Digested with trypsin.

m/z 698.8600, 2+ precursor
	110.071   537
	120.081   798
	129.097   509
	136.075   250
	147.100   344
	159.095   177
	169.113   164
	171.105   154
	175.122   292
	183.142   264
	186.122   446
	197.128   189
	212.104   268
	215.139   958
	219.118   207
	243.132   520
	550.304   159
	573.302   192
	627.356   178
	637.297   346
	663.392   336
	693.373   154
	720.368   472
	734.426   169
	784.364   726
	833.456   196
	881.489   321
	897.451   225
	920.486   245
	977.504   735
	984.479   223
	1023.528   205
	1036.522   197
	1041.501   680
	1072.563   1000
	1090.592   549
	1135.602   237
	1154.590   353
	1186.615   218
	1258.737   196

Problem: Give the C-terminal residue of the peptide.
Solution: It is arginine (R).

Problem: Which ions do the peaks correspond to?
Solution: 120.081: immonium F; 175.122: y1+; 215.139: a2+; 243.132: b2+; 573.302: y5-CH4SO+; 637.297: y5+; 720.368: y6-CH4SO+; 784.364: y6+; 833.456: y7-CH4SO+; 897.451: y7+; 920.486: y8-CH4SO+; 977.504: y9-CH4SO+; 984.479: y8+; 1041.501: y9+; 1090.592: y10-CH4SO+; 1154.590: y10+

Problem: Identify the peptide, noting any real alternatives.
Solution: EILGSIFSM[Oxidation]VER [99%]

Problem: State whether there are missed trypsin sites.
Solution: Zero missed sites.

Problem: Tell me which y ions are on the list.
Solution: y1, y5, y6, y7, y8, y9 and y10.

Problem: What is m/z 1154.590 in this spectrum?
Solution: At m/z 1154.590 the ion is y10+, which denotes the last 10 residues (LGSIFSMVER), charge 1+.

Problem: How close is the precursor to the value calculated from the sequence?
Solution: Taking 698.8607 as the calculated m/z, the error equals -1.0 ppm.